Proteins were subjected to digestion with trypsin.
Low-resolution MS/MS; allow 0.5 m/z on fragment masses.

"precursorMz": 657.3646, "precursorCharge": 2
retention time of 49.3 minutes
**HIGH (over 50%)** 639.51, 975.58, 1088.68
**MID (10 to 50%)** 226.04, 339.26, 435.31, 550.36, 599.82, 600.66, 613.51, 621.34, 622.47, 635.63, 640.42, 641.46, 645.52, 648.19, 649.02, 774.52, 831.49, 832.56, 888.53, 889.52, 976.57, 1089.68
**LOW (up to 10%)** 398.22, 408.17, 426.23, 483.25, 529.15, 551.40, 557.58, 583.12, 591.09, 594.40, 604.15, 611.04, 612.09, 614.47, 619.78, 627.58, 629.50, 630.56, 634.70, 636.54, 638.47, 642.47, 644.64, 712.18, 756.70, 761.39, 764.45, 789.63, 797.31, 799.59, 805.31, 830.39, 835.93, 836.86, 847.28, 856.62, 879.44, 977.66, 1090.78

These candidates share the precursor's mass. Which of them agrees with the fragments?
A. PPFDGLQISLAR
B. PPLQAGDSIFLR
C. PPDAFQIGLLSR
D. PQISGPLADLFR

Which one? D, PQISGPLADLFR. b and y ions matched: 1 for A, 3 for B, 0 for C and 13 for D.

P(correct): 99%
Fragment annotation:
435.31 y3
550.36 y4
621.34 y5
831.49 y7
888.53 y8
975.58 y9
1088.68 y10
226.04 b2
339.26 b3
426.23 b4
483.25 b5
764.45 b8
879.44 b9
599.82 y11-H2O^2+
408.17 b4-H2O
398.22 a4
551.40 y4 iso1
832.56 y7 iso1
889.52 y8 iso1
976.57 y9 iso1
1089.68 y10 iso1